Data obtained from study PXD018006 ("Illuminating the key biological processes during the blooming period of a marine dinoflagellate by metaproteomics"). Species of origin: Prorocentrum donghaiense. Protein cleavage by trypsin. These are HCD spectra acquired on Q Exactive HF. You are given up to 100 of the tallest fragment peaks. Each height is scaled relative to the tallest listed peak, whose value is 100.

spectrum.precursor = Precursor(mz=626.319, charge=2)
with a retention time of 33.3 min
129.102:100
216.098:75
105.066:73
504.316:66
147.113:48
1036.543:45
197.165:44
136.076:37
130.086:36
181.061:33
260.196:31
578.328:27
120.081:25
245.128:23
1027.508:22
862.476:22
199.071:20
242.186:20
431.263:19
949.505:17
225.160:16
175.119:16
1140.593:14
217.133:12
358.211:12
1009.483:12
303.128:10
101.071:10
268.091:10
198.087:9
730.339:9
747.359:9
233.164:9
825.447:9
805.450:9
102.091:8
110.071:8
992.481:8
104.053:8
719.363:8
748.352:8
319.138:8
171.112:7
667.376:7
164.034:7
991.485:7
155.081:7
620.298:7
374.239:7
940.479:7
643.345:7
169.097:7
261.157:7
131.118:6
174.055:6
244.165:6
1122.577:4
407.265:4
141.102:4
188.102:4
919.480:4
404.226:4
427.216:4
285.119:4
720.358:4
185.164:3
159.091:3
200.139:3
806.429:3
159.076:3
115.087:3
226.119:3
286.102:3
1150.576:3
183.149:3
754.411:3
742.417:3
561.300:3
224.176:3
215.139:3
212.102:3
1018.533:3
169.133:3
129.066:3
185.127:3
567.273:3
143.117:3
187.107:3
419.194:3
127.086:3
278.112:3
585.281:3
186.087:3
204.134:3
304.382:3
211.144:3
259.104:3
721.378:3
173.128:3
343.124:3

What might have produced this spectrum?
SQSSGGGIFGNIK (99%)

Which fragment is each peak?
ion	m/z
imm Q	101.071
imm F	120.081
y1-H2O	129.102
y1-NH3	130.086
y1	147.113
a2	188.102
b2-H2O	198.087
b2-NH3	199.071
b2	216.098
y2-H2O	242.186
int(SGGG)	259.104
y2	260.196
b3-H2O	285.119
b3-NH3	286.102
b3	303.128
int(FGN)	319.138
y3	374.239
y4	431.263
y5-NH3	561.300
y5	578.328
y8	805.450
y9	862.476
y10	949.505
y11-H2O	1018.533
y11	1036.543